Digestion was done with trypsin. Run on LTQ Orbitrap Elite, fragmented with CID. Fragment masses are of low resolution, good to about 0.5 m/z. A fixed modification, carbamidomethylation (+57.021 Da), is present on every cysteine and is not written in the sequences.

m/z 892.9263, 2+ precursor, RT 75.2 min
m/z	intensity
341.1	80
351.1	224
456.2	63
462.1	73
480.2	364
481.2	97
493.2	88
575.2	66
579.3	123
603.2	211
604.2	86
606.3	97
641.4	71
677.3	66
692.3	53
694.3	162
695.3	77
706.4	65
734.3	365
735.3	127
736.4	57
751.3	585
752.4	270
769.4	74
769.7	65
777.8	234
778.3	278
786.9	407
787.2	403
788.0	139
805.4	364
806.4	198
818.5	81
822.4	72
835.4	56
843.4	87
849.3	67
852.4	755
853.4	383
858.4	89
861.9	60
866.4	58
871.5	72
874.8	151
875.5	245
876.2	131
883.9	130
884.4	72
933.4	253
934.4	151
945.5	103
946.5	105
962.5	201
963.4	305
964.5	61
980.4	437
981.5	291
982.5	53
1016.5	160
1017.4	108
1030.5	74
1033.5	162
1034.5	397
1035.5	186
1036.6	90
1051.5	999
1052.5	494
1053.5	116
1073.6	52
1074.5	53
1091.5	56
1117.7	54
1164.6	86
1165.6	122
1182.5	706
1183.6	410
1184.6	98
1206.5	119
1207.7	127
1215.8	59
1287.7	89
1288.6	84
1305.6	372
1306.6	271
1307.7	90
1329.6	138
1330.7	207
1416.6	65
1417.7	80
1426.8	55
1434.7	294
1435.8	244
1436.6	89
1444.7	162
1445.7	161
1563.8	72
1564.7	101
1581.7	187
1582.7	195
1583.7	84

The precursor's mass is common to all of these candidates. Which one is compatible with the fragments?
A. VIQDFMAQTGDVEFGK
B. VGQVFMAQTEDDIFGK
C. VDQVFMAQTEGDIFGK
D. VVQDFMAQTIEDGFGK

A, which is VIQDFMAQTGDVEFGK.

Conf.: 99%
Identified fragments:
341.1,b3
351.1,y3
456.2,b4
462.1,y4-H2O
480.2,y4
481.2,y4+i
575.2,a5
579.3,y5
603.2,b5
604.2,b5+i
677.3,y6-NH3
694.3,y6
695.3,y6+i
706.4,a6
734.3,b6
735.3,b6+i
751.3,y7
752.4,y7+i
786.9,y14(2+)
805.4,b7
806.4,b7+i
835.4,y8-NH3
843.4,y15(2+)
852.4,y8
853.4,y8+i
883.9,p-H2O(2+)
933.4,b8
934.4,b8+i
963.4,y9-NH3
964.5,y9-NH3+i
980.4,y9
981.5,y9+i
1016.5,b9-H2O
1017.4,b9-H2O+i
1034.5,b9
1035.5,b9+i
1051.5,y10
1052.5,y10+i
1073.6,b10-H2O
1074.5,b10-NH3
1091.5,b10
1182.5,y11
1183.6,y11+i
1206.5,b11
1305.6,b12
1306.6,b12+i
1329.6,y12
1416.6,b13-H2O
1417.7,b13-NH3
1434.7,b13
1435.8,b13+i
1444.7,y13
1445.7,y13+i
1563.8,b14-H2O
1564.7,b14-NH3
1581.7,b14
1582.7,b14+i